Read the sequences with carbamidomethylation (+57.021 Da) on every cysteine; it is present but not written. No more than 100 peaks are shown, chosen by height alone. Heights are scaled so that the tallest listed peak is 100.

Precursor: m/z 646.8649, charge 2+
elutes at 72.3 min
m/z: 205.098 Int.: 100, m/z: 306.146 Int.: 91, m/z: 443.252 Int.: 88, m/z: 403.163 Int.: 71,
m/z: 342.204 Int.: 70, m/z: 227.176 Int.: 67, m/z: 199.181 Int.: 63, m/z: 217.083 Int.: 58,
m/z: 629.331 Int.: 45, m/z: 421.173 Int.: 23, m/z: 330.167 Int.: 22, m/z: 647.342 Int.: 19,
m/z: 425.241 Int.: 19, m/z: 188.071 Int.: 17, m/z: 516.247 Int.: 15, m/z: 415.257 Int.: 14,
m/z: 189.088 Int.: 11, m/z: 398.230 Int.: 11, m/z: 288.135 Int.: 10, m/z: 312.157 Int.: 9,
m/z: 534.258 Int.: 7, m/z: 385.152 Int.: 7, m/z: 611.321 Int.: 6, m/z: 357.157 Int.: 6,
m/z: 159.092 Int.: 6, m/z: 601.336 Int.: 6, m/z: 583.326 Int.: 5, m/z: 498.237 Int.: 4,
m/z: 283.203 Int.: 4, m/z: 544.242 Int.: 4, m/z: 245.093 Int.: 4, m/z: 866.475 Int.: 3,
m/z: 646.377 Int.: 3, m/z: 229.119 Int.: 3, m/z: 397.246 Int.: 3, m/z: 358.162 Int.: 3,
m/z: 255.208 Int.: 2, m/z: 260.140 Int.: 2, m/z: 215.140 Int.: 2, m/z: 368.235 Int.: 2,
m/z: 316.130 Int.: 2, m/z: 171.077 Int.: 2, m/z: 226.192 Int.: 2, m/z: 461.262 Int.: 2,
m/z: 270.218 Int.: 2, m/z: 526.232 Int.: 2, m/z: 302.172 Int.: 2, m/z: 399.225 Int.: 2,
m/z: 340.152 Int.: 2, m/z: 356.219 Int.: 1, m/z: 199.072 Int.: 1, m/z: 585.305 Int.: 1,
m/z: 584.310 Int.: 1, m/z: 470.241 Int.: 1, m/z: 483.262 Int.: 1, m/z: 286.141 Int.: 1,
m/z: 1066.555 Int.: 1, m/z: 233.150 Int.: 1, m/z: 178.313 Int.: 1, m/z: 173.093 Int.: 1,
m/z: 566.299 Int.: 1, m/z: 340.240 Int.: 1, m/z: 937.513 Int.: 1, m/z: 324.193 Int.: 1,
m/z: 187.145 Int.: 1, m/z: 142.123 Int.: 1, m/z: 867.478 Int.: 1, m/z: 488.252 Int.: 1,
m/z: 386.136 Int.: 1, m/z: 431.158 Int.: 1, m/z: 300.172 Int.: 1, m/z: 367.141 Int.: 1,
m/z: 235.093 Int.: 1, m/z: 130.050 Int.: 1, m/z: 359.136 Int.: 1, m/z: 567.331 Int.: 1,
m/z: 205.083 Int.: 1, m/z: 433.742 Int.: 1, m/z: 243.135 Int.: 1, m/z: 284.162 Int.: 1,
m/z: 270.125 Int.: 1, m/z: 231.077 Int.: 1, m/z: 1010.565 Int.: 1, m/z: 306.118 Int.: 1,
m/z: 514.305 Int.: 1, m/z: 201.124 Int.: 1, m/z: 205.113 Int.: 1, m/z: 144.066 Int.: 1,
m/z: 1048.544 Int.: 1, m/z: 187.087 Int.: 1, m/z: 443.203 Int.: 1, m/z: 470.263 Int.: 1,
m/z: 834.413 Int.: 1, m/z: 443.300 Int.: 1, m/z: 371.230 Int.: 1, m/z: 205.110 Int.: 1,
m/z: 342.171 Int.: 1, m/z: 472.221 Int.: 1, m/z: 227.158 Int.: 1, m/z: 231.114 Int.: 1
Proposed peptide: none found
Observed mass: 1291.715 Da

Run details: Origin (species): Homo sapiens. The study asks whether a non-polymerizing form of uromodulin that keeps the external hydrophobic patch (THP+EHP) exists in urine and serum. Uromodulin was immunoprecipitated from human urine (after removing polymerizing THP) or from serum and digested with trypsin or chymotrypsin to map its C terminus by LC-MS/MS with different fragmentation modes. Sample details: method: Orbitrap Fusion Lumos, chymotrypsin digest, EThcD. Proteins were subjected to digestion with chymotrypsin. Peptides were fragmented with HCD.